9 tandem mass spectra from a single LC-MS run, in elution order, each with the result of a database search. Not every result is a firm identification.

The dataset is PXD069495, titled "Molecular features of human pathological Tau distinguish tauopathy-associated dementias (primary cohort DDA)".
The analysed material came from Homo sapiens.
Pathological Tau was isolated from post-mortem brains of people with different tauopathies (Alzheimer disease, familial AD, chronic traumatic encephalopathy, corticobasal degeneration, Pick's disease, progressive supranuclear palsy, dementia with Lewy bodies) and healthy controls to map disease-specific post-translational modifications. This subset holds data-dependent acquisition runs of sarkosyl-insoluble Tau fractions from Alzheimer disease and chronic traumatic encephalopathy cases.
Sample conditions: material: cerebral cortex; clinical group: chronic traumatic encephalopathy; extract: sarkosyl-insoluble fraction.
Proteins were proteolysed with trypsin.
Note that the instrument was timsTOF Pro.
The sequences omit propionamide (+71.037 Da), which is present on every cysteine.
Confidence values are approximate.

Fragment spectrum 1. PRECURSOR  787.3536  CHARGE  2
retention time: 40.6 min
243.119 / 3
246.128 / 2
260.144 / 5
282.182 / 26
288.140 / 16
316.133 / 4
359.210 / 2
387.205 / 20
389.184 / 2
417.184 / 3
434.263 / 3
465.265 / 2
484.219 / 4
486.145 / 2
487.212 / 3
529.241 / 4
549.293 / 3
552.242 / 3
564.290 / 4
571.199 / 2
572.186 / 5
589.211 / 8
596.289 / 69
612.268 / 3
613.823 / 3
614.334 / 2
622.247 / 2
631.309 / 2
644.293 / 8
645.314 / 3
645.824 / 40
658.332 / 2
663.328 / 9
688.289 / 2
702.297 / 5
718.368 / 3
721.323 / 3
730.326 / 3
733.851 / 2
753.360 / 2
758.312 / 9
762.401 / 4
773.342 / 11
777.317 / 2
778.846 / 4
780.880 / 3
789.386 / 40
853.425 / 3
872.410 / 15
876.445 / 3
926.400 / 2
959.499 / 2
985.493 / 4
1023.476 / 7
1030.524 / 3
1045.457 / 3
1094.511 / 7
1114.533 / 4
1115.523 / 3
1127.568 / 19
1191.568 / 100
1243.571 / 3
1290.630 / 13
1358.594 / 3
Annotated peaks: 571.199 b5-18 | 572.186 b5-17 | 589.211 b5 | 644.293 y4 | 702.297 b6 | 721.323 y11-18(2+) | 730.326 y11(2+) | 773.342 y5 | 778.846 precursor-17(2+) | 872.410 y6 | 985.493 y7 | 1114.533 y8 | 1243.571 y9 | 1358.594 y10
Proposed sequence: NTDEEIVECWHK
Confidence: 90%
Not ruled out: none close

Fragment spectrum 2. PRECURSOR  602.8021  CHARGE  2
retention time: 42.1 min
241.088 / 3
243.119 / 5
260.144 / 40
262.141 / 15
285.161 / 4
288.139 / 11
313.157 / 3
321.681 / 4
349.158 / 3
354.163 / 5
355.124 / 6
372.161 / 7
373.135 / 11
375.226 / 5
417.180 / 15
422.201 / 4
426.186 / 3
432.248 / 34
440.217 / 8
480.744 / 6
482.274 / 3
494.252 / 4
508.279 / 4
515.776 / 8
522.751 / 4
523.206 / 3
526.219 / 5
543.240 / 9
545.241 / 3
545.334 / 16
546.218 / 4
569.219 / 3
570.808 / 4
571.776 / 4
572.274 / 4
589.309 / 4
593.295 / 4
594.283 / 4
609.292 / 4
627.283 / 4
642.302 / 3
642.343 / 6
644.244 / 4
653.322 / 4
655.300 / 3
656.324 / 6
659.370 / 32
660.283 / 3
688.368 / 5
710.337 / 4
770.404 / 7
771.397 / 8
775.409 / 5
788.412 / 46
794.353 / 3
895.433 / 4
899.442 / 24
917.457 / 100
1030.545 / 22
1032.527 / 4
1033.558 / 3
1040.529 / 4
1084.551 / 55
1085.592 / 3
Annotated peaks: 260.144 a2 | 262.141 y2 | 288.139 b2 | 321.681 y6-17(2+) | 355.124 int. EEN-18 | 373.135 int. EEN | 375.226 y3 | 417.180 b3 | 432.248 y4 | 515.776 y9(2+) | 545.334 y5 | 546.218 b4 | 594.283 precursor-17(2+) | 642.343 y6-17 | 659.370 y6 | 770.404 y7-18 | 771.397 y7-17 | 788.412 y7 | 899.442 y8-18 | 917.457 y8 | 1030.545 y9
Proposed sequence: CLEENLGIDK
Confidence: 99%
Not ruled out: none close

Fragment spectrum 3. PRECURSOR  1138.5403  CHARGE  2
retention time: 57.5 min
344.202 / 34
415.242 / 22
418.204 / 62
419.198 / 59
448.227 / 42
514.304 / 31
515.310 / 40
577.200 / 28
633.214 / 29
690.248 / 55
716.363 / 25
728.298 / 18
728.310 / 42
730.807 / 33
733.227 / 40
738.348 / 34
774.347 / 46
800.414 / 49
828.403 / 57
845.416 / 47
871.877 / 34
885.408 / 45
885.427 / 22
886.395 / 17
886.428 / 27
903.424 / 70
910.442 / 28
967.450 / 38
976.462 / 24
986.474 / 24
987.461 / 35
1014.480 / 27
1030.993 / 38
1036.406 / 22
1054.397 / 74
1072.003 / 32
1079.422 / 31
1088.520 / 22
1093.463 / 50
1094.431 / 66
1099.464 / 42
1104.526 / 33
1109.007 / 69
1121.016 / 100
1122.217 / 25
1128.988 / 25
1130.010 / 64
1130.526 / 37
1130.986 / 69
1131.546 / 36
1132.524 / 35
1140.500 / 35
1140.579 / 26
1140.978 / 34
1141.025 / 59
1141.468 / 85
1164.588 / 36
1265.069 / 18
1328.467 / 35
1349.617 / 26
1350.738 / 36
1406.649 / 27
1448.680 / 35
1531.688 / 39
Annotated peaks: 344.202 b3 | 415.242 b4 | 418.204 y4 | 514.304 b5 | 716.363 b7 | 828.403 y8 | 885.427 y9 | 986.474 y10 | 1014.480 y21-18(2+) | 1130.010 precursor-17(2+) | 1448.680 b15
Proposed sequence: MVLAVSDGELSSTTGPQGQGEGR
Confidence: 90%
Not ruled out: none close

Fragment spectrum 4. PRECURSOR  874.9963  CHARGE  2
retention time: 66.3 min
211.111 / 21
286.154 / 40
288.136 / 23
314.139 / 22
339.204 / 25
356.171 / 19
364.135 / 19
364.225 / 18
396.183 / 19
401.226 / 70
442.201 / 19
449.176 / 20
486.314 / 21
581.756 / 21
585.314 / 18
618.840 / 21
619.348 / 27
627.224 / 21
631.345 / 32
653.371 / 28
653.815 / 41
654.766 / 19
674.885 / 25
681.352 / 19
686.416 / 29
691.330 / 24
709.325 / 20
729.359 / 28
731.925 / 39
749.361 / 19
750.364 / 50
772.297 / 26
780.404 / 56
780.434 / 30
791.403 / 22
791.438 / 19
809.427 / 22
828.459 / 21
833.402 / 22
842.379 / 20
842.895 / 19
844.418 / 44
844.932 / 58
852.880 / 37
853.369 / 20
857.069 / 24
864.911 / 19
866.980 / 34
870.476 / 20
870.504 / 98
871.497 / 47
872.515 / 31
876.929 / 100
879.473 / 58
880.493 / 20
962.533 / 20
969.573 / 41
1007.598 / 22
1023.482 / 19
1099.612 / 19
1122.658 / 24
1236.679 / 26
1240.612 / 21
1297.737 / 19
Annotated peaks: 288.136 b2 | 401.226 b3 | 674.885 y12(2+) | 780.404 b6 | 870.504 y8 | 879.473 b7 | 969.573 y9
Proposed sequence: CLLLHEVPTGEIVVR
Confidence: 90%
Not ruled out: none close

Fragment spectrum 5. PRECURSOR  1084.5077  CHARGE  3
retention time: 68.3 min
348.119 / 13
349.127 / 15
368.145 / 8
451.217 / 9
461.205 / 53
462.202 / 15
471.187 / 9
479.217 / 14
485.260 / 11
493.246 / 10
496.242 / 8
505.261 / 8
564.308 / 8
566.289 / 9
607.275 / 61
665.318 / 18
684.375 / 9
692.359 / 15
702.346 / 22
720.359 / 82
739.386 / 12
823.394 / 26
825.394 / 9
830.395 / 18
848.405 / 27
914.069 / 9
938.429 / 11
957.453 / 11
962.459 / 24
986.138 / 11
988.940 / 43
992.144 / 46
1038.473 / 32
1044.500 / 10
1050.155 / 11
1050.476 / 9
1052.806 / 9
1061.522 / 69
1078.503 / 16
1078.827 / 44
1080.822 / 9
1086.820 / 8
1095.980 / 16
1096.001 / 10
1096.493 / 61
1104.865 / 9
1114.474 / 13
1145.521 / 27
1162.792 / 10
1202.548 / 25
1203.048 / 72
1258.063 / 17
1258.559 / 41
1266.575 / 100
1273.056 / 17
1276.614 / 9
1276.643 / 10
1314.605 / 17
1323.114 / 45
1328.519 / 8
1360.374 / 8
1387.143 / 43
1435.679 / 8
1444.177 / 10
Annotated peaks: 348.119 b3-18 | 451.217 a4 | 461.205 b4-18 | 462.202 int. TCSV | 479.217 b4 | 493.246 y4-17 | 607.275 b5 | 692.359 a6 | 702.346 b6-18 | 720.359 b6 | 739.386 y6 | 823.394 y14(2+) | 830.395 b7-18 | 848.405 b7 | 938.429 y16(2+) | 962.459 b8 | 988.940 y17(2+) | 1038.473 y18(2+) | 1044.500 b9-17 | 1061.522 b9 | 1078.503 precursor-18(3+) | 1078.827 precursor-17(3+) | 1095.980 y19(2+) | 1145.521 y20(2+) | 1202.548 y21(2+) | 1258.063 y22-17(2+) | 1258.559 y22-17(2+) isotope | 1266.575 y22(2+) | 1314.605 y23-17(2+) | 1323.114 y23(2+) | 1387.143 y24(2+)
Proposed sequence: DYSLQIQNVDVTDDGPYTCSVQTQHTPR
Confidence: 90%
Not ruled out: none close

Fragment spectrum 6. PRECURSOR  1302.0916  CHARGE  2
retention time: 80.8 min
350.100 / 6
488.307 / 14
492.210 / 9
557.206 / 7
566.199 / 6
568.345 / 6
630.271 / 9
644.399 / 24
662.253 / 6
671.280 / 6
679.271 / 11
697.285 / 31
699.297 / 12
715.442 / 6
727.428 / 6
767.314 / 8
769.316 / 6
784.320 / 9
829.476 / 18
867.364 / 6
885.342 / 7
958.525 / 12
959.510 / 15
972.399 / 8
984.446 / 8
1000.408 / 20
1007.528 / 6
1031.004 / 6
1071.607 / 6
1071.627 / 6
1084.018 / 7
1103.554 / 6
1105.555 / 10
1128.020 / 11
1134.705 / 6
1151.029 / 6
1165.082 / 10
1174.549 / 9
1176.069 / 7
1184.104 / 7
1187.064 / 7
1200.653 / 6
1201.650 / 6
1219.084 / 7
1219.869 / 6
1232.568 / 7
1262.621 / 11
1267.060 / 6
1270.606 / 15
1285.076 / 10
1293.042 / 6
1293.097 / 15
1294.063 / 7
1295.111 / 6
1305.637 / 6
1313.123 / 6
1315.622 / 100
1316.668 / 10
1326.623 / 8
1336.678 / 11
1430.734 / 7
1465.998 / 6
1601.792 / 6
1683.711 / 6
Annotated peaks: 350.100 int. DSM[+15.9949] | 488.307 y4 | 566.199 b5-18 | 644.399 y6 | 679.271 b6-18 | 697.285 b6 | 715.442 y7 | 784.320 b7 | 829.476 y8 | 867.364 b8-18 | 958.525 y9 | 1071.607 y10 | 1084.018 y19(2+) | 1200.653 y11 | 1201.650 y11 isotope | 1293.097 precursor-18(2+) | 1430.734 y13
Proposed sequence: SFDSM[+15.9949]ISTNCTEELENAGVEVLK
Confidence: 99%
Not ruled out: none close

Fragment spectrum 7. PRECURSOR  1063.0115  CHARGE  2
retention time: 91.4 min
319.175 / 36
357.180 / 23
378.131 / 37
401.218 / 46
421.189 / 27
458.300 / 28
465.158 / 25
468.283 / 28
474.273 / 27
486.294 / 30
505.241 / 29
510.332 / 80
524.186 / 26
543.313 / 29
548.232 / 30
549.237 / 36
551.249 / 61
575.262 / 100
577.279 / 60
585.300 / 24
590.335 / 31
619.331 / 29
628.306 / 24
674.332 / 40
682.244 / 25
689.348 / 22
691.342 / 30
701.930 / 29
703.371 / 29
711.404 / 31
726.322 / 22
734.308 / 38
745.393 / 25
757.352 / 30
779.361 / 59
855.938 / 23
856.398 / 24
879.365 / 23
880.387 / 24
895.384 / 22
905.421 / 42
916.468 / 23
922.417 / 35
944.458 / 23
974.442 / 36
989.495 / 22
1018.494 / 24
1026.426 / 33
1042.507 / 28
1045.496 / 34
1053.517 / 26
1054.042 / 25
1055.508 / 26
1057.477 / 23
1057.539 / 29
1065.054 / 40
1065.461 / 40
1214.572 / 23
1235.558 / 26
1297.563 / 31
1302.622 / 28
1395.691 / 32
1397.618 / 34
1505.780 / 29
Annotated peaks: 401.218 y3 | 458.300 a5 | 468.283 b5-18 | 486.294 b5 | 543.313 b6 | 575.262 y4 | 674.332 y5 | 711.404 b8-18 | 905.421 y16(2+) | 1297.563 y10
Proposed sequence: TTLVAGSVVM[+15.9949]AFEEVCPER
Confidence: 90%
Not ruled out: none close

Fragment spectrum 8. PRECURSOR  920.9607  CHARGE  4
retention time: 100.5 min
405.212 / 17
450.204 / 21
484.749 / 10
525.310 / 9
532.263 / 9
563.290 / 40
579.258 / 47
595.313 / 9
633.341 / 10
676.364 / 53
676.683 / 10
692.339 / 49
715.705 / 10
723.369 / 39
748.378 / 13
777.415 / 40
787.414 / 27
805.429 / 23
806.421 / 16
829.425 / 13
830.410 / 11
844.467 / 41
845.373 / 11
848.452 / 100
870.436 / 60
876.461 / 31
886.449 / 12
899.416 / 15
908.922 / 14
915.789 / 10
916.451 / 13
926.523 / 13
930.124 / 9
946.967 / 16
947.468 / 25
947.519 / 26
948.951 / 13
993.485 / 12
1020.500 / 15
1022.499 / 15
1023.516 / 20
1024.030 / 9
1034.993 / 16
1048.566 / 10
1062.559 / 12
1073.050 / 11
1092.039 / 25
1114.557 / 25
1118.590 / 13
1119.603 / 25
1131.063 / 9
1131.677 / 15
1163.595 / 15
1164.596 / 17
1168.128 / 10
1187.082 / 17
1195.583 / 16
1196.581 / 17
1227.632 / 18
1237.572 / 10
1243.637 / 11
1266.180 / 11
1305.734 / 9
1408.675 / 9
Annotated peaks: 405.212 y3 | 579.258 y4 | 692.339 y5 | 787.414 y6-18 | 805.429 y6 | 829.425 b24(3+) | 876.461 y7 | 916.451 precursor-18(4+) | 1187.082 b23(2+) | 1195.583 y10 | 1196.581 y10 isotope | 1243.637 b24(2+)
Proposed sequence: VEEEHTNAIGTLHGGLTATLVDNISTMALLCTER
Confidence: 60%
Not ruled out: something unlisted (prob. 40%)

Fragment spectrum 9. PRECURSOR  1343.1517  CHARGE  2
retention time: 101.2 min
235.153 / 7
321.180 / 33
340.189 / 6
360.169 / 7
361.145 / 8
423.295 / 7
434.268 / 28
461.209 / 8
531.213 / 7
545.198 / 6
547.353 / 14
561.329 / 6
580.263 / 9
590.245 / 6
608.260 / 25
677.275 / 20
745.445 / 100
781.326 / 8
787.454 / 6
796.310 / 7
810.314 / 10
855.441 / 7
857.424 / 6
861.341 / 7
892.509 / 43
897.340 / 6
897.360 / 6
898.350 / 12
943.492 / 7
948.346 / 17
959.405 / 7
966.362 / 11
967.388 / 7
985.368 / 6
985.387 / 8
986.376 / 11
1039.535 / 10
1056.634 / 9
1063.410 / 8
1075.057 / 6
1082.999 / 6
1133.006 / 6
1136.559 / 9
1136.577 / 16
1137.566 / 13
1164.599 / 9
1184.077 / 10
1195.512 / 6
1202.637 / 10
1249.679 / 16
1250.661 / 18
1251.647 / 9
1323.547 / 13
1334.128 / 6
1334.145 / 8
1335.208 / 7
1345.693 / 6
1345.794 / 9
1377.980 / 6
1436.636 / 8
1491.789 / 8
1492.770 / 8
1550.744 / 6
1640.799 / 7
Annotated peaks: 321.180 y3 | 340.189 int. PIE | 434.268 y4 | 547.353 y5 | 580.263 a5 | 590.245 b5-18 | 608.260 b5 | 677.275 b6-18 | 745.445 y7 | 810.314 b7 | 892.509 y8 | 897.340 b8 | 966.362 b9-18 | 1039.535 y19(2+) | 1063.410 b10-18 | 1136.577 y10 | 1249.679 y11 | 1323.547 b12 | 1334.145 precursor-18(2+) | 1436.636 b13 | 1491.789 y13
Proposed sequence: ETETFSDSSPIEIIDEFPTLISSK
Confidence: 99%
Not ruled out: none close